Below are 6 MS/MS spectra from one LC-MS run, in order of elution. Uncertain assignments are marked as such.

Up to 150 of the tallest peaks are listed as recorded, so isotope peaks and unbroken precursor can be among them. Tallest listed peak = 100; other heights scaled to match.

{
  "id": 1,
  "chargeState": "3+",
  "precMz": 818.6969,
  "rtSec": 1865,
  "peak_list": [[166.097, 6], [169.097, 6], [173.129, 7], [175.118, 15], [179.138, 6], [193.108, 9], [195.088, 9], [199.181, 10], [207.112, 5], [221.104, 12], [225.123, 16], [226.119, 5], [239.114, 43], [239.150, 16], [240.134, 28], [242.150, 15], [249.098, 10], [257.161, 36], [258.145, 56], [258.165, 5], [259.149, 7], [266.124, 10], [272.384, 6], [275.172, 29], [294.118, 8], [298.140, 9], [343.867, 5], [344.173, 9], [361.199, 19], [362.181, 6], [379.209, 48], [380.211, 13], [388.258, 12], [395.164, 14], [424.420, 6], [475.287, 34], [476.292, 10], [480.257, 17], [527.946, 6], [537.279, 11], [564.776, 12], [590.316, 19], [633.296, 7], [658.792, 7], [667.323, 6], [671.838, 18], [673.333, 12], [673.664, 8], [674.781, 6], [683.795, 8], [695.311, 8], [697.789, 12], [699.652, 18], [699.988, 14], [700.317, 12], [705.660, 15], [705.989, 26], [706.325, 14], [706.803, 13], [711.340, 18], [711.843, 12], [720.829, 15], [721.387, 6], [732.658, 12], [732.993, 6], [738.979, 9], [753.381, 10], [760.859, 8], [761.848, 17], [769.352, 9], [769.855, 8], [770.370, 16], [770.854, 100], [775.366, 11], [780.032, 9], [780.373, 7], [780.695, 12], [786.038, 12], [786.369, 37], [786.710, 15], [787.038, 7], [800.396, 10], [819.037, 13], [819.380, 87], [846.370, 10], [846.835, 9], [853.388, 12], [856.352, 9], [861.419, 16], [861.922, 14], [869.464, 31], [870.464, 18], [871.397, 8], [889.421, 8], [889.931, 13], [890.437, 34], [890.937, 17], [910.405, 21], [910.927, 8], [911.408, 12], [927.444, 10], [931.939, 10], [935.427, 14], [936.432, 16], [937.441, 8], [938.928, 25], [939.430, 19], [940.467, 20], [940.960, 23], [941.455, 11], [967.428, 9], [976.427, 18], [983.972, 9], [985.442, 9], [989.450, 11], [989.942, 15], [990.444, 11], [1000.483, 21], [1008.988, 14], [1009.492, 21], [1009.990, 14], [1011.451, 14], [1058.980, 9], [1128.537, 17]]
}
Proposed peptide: LQHTGPADDGATRS[+79.9663]PS[+79.9663]IDSIQK
Probability correct: 65%
Close rivals: LQHTGPADDGAT[+79.9663]RS[+79.9663]PSIDSIQK (15%); LQHTGPADDGAT[+79.9663]RSPS[+79.9663]IDSIQK (5%)
Protein: Plakophilin-4 (Pkp4, Q68FH0) | Location: 496-517
Peak labels for the leading candidate: b2-NH3 = 225.123, int. GPA = 226.119, b2 = 242.150, y2-H2O = 257.161, y2-NH3 = 258.145, y2-H2O isotope = 258.165, y2-NH3 isotope = 259.149, y2 = 275.172, b3-H2O = 361.199, b3-NH3 = 362.181, b3 = 379.209, b3 isotope = 380.211, y3 = 388.258, y4 = 475.287, y4 isotope = 476.292, b4 = 480.257, b5 = 537.279, y5 = 590.316, y13-H3PO4++ = 711.340, y13-H3PO4++ isotope = 711.843, parent-H3PO4+++ = 786.038, b9 = 935.427, b9 isotope = 936.432, b9 2nd isotope = 937.441, y18-H3PO4++ = 938.928, y18-H3PO4++ isotope = 939.430, y19-H3PO4++ = 989.450

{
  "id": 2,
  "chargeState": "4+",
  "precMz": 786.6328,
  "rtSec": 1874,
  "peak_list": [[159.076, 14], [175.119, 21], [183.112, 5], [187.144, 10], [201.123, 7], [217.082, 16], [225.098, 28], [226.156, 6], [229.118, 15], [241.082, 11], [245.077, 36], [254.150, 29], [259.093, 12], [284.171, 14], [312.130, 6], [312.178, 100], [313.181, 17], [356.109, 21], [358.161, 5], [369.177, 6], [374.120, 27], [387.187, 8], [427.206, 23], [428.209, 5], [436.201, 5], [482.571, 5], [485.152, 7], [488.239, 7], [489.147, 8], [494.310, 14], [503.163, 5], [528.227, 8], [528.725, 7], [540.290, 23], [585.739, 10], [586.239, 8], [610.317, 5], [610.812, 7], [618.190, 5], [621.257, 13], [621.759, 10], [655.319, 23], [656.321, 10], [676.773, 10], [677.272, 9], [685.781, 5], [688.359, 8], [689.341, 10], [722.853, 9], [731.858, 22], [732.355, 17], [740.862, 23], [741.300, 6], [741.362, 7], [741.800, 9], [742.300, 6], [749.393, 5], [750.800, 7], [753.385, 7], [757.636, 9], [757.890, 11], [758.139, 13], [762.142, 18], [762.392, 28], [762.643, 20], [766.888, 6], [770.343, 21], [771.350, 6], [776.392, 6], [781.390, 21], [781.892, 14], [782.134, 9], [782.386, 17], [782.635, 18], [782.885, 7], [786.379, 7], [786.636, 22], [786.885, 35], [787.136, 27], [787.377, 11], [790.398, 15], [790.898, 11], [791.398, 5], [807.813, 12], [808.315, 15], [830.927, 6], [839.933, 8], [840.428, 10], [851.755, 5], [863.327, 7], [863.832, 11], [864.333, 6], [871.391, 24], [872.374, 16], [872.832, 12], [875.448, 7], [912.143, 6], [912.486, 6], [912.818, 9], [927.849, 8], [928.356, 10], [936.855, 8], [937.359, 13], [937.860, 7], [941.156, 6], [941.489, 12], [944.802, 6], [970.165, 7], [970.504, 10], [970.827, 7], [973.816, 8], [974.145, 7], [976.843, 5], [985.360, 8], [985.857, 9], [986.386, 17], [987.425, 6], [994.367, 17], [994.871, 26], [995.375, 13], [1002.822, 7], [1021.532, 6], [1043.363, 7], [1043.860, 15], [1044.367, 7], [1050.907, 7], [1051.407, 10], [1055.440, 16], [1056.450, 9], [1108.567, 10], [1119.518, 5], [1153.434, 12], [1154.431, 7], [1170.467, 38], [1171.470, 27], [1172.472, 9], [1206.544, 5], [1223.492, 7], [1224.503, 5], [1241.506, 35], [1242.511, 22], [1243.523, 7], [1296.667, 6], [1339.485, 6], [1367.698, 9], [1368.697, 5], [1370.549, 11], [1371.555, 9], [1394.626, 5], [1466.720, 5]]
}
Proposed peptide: HSSPVGRPSVGSASSSVVASTSGSKEGS[+79.9663]PLHK
Probability correct: 85%
Close rivals: anything else (15%)
Calculated mass: 3142.5044 Da | Mass error: -0.7 ppm
Peak labels: b2 = 225.098, y2 = 284.171, b3 = 312.130, y8++ = 488.239, y4 = 494.310, b13++ = 610.317, b16-H2O++ = 731.858, b16-H2O++ isotope = 732.355, b16++ = 740.862, b16++ isotope = 741.362, y7-H3PO4 = 749.393, parent-H3PO4++++ = 762.142, parent-H3PO4++++ isotope = 762.392, parent-H3PO4++++ 2nd isotope = 762.643, b17-H2O++ = 781.390, b17-H2O++ isotope = 781.892, parent-H2O++++ = 782.134, parent-H2O++++ isotope = 782.386, parent-H2O++++ 2nd isotope = 782.635, parent-H2O++++ 3rd isotope = 782.885, parent++++ = 786.636, parent++++ isotope = 786.885, parent++++ 2nd isotope = 787.136, b17++ = 790.398, b17++ isotope = 790.898, b17++ 2nd isotope = 791.398, b18-H2O++ = 830.927, b18++ = 839.933, b18++ isotope = 840.428, b19++ = 875.448, y29+++ = 944.802, y30+++ = 973.816, y30+++ isotope = 974.145, y31+++ = 1002.822, y10-H3PO4 = 1021.532, y11-H3PO4 = 1108.567, y10 = 1119.518, y11 = 1206.544, y13-H3PO4 = 1296.667, y14-H3PO4 = 1367.698, y14-H3PO4 isotope = 1368.697, y13 = 1394.626

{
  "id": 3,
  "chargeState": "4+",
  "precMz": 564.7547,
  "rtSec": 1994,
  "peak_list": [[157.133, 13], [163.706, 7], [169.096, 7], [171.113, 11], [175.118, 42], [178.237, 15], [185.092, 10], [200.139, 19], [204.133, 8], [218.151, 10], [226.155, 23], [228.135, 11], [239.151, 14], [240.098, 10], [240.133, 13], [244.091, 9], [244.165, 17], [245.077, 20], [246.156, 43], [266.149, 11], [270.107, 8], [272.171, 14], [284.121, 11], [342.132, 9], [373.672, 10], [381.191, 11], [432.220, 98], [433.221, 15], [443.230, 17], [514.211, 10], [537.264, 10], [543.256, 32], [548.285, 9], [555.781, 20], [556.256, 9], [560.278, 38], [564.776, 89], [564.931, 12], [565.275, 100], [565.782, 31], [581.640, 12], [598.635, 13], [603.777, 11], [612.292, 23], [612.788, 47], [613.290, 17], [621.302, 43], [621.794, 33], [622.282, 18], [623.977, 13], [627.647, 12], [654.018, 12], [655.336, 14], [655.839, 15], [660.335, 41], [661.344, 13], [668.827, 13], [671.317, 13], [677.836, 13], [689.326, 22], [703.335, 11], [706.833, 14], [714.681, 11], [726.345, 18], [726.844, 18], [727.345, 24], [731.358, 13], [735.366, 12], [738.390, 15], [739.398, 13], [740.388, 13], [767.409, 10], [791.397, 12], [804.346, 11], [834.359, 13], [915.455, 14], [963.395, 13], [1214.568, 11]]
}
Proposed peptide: QKGSYLTHEAS[+79.9663]GLDEQGEAR
Probability correct: 55%
Close rivals: QKGSYLT[+79.9663]HEASGLDEQGEAR (25%); QKGS[+79.9663]YLTHEASGLDEQGEAR (10%)
Protein: Cell adhesion molecule 4 (Cadm4, Q8R464) | Location: 351-370
Peak labels for the leading candidate: int. GL = 171.113, y1 = 175.118, b2-H2O = 239.151, b2-NH3 = 240.133, int. DE = 245.077, y2 = 246.156, b7-NH3++ = 381.191, y4 = 432.220, y4 isotope = 433.221, y5-NH3 = 543.256, y5 = 560.278, b12-H3PO4++ = 621.302, y12-H3PO4++ = 622.282, b6-NH3 = 660.335, b6-NH3 isotope = 661.344, b13-H3PO4++ = 677.836, y6 = 689.326, y7 = 804.346, y17-NH3++ = 963.395

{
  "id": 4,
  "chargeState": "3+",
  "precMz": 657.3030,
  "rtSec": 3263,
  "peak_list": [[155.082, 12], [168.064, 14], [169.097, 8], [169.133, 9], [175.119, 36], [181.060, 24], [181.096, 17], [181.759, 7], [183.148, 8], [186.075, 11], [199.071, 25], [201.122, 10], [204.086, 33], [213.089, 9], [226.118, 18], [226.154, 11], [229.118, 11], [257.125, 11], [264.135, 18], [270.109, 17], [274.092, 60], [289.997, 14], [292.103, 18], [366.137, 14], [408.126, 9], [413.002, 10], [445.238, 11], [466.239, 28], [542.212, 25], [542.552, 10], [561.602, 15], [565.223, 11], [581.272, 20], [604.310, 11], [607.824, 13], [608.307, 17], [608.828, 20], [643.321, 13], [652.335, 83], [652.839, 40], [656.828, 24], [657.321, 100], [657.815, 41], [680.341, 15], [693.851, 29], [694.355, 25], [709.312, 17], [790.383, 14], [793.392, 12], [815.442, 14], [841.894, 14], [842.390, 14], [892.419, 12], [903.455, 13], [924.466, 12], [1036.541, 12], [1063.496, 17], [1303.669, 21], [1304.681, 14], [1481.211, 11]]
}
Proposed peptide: [+42.0106]-SSAPTT[+79.9663]PPSVDKVDGFSR
Probability correct: 85%
Close rivals: anything else (15%)
Calculated mass: 1968.8830 Da | Mass error: +2.1 ppm | Protein: Serine/threonine-protein phosphatase 2A 56 kDa regulatory subunit epsilon isoform (Ppp2r5e, Q61151) | Location: 2-19
Peak labels: y1 = 175.119, b2-H2O = 199.071, b3-H2O = 270.109, y4 = 466.239, y15+++ = 561.602, y5 = 581.272, y12-H2O++ = 643.321, y12++ = 652.335, y12++ isotope = 652.839, y6 = 680.341, y13-H3PO4++ = 693.851, y13-H3PO4++ isotope = 694.355, y15++ = 841.894, y15++ isotope = 842.390, y12 = 1303.669, y12 isotope = 1304.681

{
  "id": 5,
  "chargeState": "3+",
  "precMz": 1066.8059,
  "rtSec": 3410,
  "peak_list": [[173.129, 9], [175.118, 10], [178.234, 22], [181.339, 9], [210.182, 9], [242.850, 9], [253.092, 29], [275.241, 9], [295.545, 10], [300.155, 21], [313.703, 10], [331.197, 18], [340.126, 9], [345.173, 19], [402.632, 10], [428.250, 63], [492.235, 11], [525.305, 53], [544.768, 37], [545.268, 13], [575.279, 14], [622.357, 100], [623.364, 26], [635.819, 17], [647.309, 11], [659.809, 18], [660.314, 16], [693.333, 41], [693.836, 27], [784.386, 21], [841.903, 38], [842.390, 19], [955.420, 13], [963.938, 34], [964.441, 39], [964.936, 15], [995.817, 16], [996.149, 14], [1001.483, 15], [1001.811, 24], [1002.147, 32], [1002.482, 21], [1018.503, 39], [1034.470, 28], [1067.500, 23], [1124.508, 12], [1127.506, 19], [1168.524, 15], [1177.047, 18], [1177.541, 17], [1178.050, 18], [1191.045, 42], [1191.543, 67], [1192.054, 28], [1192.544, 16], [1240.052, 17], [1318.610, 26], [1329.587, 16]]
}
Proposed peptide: MGRFPVREDLS[+79.9663]DVT[+79.9663]DEDTGPAQPPPPSK
Probability correct: 50%
Close rivals: MGRFPVREDLS[+79.9663]DVTDEDT[+79.9663]GPAQPPPPSK (35%)
Protein: Rab-like protein 6 (Rabl6, Q5U3K5) | Location: 584-611
Peak labels for the leading candidate: y3 = 331.197, b3 = 345.173, y4 = 428.250, b4 = 492.235, y5 = 525.305, b9++ = 544.768, b9++ isotope = 545.268, y6 = 622.357, y6 isotope = 623.364, b11-H3PO4++ = 635.819, b12-H3PO4++ = 693.333, b12-H3PO4++ isotope = 693.836, b16-H3PO4++ = 955.420, b22-H3PO4++ = 1240.052

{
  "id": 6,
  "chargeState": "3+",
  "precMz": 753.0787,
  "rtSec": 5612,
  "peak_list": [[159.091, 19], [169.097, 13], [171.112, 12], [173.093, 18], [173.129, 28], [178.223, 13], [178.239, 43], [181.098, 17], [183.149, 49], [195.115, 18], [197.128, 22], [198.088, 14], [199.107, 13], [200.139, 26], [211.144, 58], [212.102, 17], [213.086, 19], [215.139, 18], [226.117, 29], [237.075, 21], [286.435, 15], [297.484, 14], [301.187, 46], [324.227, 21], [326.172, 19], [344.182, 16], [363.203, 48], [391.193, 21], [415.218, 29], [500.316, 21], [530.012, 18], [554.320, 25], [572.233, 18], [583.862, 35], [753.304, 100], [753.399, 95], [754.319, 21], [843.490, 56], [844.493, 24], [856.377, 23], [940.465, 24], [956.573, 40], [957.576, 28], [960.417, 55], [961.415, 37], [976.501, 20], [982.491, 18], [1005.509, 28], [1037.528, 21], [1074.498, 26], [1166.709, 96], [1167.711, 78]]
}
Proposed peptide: QPSIT[+79.9663]TGVNIPIITELAKPGK
Probability correct: 40%
Close rivals: QPS[+79.9663]ITTGVNIPIITELAKPGK (35%); QPSITT[+79.9663]GVNIPIITELAKPGK (20%)
Protein: Calcium-activated potassium channel subunit alpha-1 (Kcnma1, Q08460) | Location: 936-956
Peak labels for the leading candidate: b2 = 226.117, y3 = 301.187, int. IPI = 324.227, int. ITE-H2O = 326.172, int. ITE = 344.182, int. TELA = 415.218, y5 = 500.316, int. PIITE = 554.320, y11++ = 583.862, y8 = 843.490, y8 isotope = 844.493, y9 = 956.573, y9 isotope = 957.576, b9-H2O = 960.417, b9-H2O isotope = 961.415, y11 = 1166.709, y11 isotope = 1167.711

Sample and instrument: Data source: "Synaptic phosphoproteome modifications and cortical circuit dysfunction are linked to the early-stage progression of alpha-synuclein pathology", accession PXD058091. The sample was obtained from Mus musculus. Conditions of this sample: strain: C57; material: sensorimotor cortex homogenate; treatment: alpha-synuclein preformed fibrils; time: 3 months post-injection; extract: phosphopeptide enrichment (PolyMAC). For digestion, trypsin was used. Run on Orbitrap Fusion Lumos, fragmented with HCD.